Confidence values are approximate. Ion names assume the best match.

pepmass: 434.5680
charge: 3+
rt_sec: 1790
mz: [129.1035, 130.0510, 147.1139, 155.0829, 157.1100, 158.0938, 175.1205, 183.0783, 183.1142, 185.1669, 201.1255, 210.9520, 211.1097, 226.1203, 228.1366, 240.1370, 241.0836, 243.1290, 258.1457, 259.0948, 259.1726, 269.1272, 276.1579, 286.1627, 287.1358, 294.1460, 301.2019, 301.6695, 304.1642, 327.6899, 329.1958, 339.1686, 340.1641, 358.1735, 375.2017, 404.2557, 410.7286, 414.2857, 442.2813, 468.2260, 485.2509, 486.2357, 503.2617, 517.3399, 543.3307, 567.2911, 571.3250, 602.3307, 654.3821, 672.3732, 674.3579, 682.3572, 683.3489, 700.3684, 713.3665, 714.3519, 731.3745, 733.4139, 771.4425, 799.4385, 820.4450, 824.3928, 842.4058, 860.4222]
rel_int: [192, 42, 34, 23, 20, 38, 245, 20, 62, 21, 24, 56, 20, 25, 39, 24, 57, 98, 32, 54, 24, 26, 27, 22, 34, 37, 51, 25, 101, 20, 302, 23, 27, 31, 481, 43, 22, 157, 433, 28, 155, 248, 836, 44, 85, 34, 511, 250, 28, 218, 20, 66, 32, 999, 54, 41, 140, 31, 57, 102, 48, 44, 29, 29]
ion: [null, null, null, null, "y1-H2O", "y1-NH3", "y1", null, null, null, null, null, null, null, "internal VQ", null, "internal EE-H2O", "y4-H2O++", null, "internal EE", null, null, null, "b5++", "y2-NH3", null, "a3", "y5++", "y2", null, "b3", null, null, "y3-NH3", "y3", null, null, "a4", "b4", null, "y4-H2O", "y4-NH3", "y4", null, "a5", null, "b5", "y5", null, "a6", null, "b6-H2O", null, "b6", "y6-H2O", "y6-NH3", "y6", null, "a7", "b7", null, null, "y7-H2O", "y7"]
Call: RTAIEEVQAER
Confidence: almost certain, 99%
Could also be: n/a
Modifications: none; Chemical formula: C53H92N18O20; Backbone bonds with an ion: 8 of 10; From protein: Prolyl 3-hydroxylase 1 (P3H1, Q32P28); Protein positions: 569-579; Observed mass: 1300.682 Da; Residues the ladder does not order: R1-A3

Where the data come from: Taxonomy: Homo sapiens. Fragmentation | HCD.